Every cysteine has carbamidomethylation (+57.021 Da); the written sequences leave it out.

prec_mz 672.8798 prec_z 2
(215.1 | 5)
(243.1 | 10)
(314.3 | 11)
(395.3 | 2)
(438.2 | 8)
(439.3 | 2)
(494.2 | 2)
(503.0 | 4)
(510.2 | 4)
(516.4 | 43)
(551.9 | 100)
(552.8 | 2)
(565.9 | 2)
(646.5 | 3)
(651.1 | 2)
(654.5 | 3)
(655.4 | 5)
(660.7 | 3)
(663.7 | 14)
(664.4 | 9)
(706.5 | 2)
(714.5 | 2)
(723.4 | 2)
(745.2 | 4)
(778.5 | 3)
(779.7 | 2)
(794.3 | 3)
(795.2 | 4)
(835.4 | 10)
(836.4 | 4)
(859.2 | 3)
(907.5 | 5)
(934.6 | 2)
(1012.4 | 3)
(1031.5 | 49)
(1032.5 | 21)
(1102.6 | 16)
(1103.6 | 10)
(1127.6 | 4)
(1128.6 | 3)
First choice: IEAPVGNIIGYAK (confident, 99%)
Calculated monoisotopic mass: 1343.7449 Da | Mass error: +0.1 ppm | Bonds covered: 9 of 12 | Precursor neutral mass: 1343.745 Da | Order not fixed by the main ion series: I1-E2, G10-Y11, A12-K13
Fragment matches:
551.9	y11(2+)
1031.5	y10
516.4	y10(2+)
1032.5	y10 13C
1102.6	y11
663.7	precursor-H2O(2+)
314.3	b3
243.1	b2
835.4	y8
1103.6	y11 13C
664.4	y6
438.2	y4
215.1	a2
907.5	b9
510.2	b5
836.4	y8 13C
1127.6	b11
794.3	b8
778.5	y7
1128.6	b11 13C
646.5	y6-H2O
934.6	y9
439.3	y4 13C
779.7	y7 13C

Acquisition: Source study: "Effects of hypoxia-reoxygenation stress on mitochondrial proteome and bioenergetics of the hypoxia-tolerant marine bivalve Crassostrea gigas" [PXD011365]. Sample species: Magallana gigas. Sample details: material: gill mitochondria; extract: phosphoprotein-enriched mitochondrial proteins. Proteolysis was carried out with trypsin. The fragment scans are low resolution (about ±0.5 m/z).